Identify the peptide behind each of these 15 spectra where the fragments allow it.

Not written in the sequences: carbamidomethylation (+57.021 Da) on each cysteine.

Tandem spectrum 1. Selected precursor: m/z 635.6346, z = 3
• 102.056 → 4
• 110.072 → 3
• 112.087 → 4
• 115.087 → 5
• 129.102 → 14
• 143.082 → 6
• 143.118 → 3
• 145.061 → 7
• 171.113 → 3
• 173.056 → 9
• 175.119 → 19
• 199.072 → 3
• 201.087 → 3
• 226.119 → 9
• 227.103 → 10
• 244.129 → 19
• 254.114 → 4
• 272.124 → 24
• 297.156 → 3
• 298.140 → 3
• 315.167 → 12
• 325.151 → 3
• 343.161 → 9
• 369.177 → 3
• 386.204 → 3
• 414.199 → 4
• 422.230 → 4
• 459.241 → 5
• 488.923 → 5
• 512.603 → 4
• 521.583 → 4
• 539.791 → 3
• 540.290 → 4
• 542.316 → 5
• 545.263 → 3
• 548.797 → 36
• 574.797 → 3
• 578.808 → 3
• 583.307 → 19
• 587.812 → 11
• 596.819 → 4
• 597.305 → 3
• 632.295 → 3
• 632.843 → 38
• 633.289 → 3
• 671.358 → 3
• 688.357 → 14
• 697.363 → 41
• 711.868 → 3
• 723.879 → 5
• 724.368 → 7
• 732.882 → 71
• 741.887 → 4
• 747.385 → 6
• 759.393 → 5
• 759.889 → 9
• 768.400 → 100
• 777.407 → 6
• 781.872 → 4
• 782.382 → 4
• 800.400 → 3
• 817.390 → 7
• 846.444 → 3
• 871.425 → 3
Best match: not identified

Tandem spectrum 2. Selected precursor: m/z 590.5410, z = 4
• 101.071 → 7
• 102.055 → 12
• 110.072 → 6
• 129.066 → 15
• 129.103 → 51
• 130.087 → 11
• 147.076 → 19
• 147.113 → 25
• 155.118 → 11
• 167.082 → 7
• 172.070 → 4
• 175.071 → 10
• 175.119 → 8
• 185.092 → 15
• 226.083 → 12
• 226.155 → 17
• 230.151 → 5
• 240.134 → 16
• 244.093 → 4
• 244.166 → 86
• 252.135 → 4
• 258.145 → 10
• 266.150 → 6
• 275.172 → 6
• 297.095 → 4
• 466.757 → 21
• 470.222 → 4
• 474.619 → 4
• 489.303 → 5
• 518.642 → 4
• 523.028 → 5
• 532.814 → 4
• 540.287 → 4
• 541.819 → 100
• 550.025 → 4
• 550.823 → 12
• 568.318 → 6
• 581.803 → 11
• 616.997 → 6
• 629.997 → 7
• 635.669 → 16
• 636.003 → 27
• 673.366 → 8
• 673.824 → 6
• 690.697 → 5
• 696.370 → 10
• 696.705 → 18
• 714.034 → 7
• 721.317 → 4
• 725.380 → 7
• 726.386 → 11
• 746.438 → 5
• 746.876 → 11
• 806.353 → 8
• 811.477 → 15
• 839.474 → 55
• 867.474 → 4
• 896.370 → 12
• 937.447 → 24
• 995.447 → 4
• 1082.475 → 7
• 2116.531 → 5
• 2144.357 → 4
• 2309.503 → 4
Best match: SSS(+79.97)LGNLKKETSDGEKETIQK
Estimated confidence: low, 55%
Alternatives: SSSLGNLKKET(+79.97)SDGEKETIQK (very low, 15%); SSSLGNLKKETS(+79.97)DGEKETIQK (very low, 15%)
Too few site-determining ions to place the modification firmly.
Explained peaks, taking the likeliest candidate:
101.071: Q immonium
102.055: E immonium
129.103: y1-H2O
130.087: y1-NH3
147.076: a2
147.113: y1
175.071: b2
244.093: b3-H3PO4
258.145: y2-NH3
275.172: y2
466.757: y8²⁺
489.303: y4
635.669: y17³⁺
636.003: y17³⁺ isotope
673.366: y18³⁺
673.824: y12-H2O²⁺
746.438: y6
746.876: y13²⁺
867.474: y15²⁺

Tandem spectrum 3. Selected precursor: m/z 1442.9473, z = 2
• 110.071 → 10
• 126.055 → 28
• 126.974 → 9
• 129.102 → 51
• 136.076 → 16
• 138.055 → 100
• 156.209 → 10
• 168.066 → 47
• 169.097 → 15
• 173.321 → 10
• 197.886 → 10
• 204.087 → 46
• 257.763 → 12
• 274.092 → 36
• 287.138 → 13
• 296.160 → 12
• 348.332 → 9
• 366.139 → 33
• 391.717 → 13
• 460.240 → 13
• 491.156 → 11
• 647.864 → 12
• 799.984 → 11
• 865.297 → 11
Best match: not identified

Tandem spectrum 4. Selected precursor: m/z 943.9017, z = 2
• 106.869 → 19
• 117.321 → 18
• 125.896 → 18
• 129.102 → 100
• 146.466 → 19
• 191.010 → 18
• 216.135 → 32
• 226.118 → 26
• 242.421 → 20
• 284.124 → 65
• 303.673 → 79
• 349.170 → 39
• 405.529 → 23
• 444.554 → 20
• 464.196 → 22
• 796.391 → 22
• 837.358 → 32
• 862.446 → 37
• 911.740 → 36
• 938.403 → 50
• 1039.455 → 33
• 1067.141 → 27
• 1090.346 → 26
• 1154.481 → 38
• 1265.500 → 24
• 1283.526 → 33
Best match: no reliable match

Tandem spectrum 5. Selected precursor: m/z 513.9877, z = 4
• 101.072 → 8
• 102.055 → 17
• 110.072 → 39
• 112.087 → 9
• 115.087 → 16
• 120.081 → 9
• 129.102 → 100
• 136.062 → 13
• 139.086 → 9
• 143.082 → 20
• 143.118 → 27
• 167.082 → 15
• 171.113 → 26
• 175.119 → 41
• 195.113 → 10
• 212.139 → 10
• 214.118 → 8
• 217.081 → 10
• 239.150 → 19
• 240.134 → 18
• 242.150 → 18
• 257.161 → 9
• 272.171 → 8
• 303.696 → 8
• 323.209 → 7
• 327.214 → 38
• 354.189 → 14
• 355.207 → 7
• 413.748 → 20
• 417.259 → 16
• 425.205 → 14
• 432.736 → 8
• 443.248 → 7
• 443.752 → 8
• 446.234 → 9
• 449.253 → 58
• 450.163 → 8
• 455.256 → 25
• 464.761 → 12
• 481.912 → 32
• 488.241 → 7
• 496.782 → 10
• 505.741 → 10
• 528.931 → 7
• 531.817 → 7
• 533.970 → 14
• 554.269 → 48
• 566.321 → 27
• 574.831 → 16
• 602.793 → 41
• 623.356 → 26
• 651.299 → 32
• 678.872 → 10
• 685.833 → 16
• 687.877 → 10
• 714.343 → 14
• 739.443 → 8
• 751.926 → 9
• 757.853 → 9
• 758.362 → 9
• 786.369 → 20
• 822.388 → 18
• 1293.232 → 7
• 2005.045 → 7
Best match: VAAAAGSGPS(+79.97)PPGSPGHDRER
Estimated confidence: high, 98%
Cleavages seen: 6 of 20 | Order not shown by the fragments: V1-A2, A4-S10, G13-E20
Explained peaks:
102.055: E immonium
110.072: H immonium
112.087: R-NH3 immonium
143.118: a2
171.113: b2
175.119: y1
214.118: internal-AAA
242.150: b3
425.205: y7-NH3²⁺
505.741: y9²⁺
554.269: y10²⁺
602.793: y11²⁺
685.833: y13-H3PO4²⁺
714.343: y14-H3PO4²⁺
757.853: y15-H3PO4²⁺
758.362: y15-H3PO4²⁺ isotope
786.369: y16-H3PO4²⁺

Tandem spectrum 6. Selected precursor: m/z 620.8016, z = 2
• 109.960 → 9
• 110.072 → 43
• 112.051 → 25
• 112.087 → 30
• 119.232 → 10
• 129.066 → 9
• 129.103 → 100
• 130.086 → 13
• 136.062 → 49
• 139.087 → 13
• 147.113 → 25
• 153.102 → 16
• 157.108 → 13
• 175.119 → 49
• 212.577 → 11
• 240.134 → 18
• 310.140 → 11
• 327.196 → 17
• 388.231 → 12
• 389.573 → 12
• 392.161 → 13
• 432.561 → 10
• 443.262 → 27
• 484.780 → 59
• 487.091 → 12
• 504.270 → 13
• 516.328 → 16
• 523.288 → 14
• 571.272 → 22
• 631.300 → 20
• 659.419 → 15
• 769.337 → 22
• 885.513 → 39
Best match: none found

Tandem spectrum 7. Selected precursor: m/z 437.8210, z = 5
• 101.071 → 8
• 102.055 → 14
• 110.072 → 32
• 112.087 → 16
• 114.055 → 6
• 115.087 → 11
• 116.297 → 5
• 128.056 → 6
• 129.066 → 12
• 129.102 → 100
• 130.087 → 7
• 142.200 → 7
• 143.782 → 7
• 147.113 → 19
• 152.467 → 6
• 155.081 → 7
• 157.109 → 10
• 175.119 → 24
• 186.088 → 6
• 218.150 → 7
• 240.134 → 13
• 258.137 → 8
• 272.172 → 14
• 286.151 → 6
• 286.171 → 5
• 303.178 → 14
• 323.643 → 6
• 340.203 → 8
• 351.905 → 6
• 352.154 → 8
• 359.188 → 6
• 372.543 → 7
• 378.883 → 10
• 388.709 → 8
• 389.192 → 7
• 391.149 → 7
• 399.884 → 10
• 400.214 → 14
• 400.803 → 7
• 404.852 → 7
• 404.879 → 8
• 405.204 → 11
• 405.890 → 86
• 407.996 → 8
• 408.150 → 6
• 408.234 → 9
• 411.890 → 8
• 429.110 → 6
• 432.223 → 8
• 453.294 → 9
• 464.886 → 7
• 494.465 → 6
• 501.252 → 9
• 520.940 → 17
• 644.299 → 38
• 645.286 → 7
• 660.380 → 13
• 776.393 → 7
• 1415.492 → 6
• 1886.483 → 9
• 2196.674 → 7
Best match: no reliable match

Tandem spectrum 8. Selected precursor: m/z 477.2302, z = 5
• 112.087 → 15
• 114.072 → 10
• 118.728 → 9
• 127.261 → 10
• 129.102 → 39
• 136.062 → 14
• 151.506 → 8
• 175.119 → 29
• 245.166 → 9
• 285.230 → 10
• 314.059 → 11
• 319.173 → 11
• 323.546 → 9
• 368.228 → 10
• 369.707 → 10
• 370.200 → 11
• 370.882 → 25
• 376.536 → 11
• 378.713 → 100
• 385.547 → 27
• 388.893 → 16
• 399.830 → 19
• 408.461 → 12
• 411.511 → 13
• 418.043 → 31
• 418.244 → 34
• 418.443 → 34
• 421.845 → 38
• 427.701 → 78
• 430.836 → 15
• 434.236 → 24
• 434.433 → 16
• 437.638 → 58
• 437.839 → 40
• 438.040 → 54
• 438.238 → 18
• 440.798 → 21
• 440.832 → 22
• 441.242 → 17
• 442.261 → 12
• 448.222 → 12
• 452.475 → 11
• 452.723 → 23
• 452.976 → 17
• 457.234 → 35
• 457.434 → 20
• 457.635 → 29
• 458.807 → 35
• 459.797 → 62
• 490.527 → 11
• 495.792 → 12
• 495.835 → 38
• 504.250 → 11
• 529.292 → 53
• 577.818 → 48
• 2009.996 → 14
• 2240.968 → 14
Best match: unidentified

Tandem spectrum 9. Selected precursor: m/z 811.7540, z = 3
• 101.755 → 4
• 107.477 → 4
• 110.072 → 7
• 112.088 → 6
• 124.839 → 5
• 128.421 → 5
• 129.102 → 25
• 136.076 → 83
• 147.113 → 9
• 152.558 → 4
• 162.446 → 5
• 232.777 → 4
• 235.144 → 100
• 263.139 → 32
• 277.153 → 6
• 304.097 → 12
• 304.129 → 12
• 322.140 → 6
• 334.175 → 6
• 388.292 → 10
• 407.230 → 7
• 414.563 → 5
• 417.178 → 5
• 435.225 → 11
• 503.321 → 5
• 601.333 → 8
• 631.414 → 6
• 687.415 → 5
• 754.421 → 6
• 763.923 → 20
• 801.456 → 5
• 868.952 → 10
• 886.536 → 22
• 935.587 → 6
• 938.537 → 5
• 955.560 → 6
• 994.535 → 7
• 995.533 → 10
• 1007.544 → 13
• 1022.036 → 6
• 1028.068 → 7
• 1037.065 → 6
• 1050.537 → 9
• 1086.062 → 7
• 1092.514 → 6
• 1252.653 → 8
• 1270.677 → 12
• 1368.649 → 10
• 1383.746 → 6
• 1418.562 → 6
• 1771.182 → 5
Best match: YVASYLLAALGGNSS(+79.97)PSAKDIKK
Estimated confidence: fairly high, 90%
Alternatives: YVASYLLAALGGNS(+79.97)SPSAKDIKK (very low, 5%)
Too few site-determining ions to place the modification firmly.
Cleavages seen: 9 of 22 | Order not shown by the fragments: Y1-V2, S4-L6, L7-L10, G11-S15, P16-A18, I21-K22
Explained peaks, taking the likeliest candidate:
129.102: y1-H2O
136.076: Y immonium
147.113: y1
235.144: a2
263.139: b2
277.153: internal-YL
304.129: internal-ASY-H2O
322.140: internal-ASY
334.175: b3
388.292: y3
435.225: internal-ASYL
503.321: y4
631.414: y5
868.952: y17²⁺
886.536: y8
955.560: y9-H3PO4
1037.065: y21-H3PO4²⁺
1050.537: y20²⁺
1086.062: y21²⁺
1270.677: y13-H3PO4
1368.649: y13

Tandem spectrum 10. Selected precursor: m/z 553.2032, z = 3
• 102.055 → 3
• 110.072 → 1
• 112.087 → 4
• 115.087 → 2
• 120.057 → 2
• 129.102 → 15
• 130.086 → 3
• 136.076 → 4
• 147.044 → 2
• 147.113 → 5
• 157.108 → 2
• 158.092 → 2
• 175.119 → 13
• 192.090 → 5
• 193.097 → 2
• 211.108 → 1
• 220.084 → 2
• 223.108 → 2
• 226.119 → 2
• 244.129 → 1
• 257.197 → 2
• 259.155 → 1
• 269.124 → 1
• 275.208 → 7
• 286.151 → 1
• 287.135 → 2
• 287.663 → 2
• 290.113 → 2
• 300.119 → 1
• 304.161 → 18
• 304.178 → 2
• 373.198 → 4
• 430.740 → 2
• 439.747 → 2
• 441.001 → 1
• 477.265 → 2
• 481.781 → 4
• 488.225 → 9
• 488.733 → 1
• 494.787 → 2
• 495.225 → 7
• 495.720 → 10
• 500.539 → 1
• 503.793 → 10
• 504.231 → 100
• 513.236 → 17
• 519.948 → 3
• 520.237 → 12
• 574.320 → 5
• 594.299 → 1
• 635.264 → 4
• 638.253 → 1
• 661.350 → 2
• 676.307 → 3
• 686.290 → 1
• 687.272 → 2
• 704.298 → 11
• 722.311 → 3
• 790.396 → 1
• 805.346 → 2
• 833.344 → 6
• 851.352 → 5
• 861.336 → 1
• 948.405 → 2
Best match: no confident match

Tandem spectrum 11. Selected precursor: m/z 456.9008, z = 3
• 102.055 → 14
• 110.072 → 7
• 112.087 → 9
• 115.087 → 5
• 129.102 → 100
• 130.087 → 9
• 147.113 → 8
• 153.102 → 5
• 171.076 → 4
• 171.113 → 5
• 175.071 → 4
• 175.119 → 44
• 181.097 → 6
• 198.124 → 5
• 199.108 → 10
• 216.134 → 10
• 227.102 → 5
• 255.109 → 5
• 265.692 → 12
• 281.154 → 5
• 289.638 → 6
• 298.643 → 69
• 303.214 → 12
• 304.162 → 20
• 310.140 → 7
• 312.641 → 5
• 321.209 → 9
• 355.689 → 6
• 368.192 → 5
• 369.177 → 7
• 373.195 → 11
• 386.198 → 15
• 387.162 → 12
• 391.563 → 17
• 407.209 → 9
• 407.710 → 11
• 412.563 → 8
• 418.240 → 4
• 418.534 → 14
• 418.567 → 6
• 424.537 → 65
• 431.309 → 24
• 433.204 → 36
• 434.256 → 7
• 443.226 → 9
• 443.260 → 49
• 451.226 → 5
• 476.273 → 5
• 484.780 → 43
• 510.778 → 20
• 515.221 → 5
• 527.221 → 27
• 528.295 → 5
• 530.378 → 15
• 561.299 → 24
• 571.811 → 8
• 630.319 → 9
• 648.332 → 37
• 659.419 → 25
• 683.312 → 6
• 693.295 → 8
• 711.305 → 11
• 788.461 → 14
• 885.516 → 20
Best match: KSST(+79.97)PEEVKKR
Estimated confidence: fairly high, 90%
Alternatives: KSS(+79.97)TPEEVKKR (very low, 5%)
Too few site-determining ions to place the modification firmly.
Cleavages seen: 8 of 10 | Order not shown by the fragments: K1-S2, S3-T4
Explained peaks, taking the likeliest candidate:
102.055: E immonium
112.087: R-NH3 immonium
175.119: y1
198.124: b2-H2O
199.108: b2-NH3
216.134: b2
265.692: y4²⁺
303.214: y2
321.209: y5-H2O²⁺
431.309: y3
434.256: y7-H2O²⁺
443.260: y7²⁺
451.226: parent-NH3³⁺
484.780: y8-H3PO4²⁺
528.295: y9-H3PO4²⁺
530.378: y4
571.811: y10-H3PO4²⁺
659.419: y5
788.461: y6
885.516: y7

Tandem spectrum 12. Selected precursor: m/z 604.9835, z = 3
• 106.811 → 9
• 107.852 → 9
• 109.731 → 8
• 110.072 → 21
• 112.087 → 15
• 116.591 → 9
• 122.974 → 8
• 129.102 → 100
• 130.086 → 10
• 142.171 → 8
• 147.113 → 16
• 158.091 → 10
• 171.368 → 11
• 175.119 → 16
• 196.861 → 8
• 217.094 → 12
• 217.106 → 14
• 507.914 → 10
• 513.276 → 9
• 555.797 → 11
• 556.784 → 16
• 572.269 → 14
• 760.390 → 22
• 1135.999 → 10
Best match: no peptide assigned

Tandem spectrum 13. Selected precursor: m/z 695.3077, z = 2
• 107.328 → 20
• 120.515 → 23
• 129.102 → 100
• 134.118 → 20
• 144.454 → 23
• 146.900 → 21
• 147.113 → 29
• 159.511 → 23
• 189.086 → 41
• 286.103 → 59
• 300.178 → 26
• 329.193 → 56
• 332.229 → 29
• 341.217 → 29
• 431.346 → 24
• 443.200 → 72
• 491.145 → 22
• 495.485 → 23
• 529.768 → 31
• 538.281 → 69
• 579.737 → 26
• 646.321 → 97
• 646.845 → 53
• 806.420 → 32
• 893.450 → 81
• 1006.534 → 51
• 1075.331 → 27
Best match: unknown

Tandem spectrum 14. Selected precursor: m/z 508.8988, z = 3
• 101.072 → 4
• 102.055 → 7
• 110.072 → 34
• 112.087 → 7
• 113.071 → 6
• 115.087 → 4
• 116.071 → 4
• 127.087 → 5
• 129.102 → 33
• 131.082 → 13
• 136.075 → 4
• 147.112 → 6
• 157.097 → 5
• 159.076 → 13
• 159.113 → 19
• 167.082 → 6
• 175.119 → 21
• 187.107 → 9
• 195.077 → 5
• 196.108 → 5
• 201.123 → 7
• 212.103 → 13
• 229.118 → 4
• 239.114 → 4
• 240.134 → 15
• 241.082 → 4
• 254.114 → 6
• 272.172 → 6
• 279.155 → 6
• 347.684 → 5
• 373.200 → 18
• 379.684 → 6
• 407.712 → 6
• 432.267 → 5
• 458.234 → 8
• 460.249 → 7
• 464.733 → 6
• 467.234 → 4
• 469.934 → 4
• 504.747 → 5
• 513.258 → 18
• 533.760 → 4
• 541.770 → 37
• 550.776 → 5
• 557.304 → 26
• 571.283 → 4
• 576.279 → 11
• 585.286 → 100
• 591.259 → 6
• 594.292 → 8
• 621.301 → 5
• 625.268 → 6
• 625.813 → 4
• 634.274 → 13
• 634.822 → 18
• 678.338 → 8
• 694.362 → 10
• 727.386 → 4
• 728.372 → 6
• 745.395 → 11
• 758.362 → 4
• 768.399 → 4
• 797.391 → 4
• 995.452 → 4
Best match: ASVSGPNS(+79.97)PSETRR
Estimated confidence: high, 99%
Cleavages seen: 5 of 13 | Order not shown by the fragments: A1-S2, S4-S8, P9-E11, T12-R13
Explained peaks:
102.055: E immonium
112.087: R-NH3 immonium
131.082: a2
159.076: b2
159.113: internal-SV-CO
175.119: y1
187.107: internal-SV
212.103: internal-PN
240.134: b3-H2O
373.200: y6²⁺
407.712: y7-H3PO4²⁺
432.267: y3
464.733: y8-H3PO4²⁺
513.258: y9-H3PO4²⁺
541.770: y10-H3PO4²⁺
571.283: internal-PSETR
585.286: y11-H3PO4²⁺
625.268: y11-H2O²⁺
634.274: y11²⁺
634.822: y12-H3PO4²⁺
678.338: y13-H3PO4²⁺
727.386: y6-H2O
728.372: y6-NH3
745.395: y6

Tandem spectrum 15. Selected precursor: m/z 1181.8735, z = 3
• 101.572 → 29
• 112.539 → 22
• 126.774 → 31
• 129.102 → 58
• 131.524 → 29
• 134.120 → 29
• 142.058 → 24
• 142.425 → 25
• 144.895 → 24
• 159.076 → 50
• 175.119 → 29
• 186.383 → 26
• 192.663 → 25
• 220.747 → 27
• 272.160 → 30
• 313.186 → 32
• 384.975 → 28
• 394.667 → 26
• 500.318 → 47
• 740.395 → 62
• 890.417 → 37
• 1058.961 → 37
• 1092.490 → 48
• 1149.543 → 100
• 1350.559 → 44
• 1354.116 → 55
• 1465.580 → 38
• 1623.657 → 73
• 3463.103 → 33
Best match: unidentified

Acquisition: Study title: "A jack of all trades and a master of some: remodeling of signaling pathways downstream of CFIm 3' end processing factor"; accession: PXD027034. Species: Homo sapiens. Run on Q Exactive HF.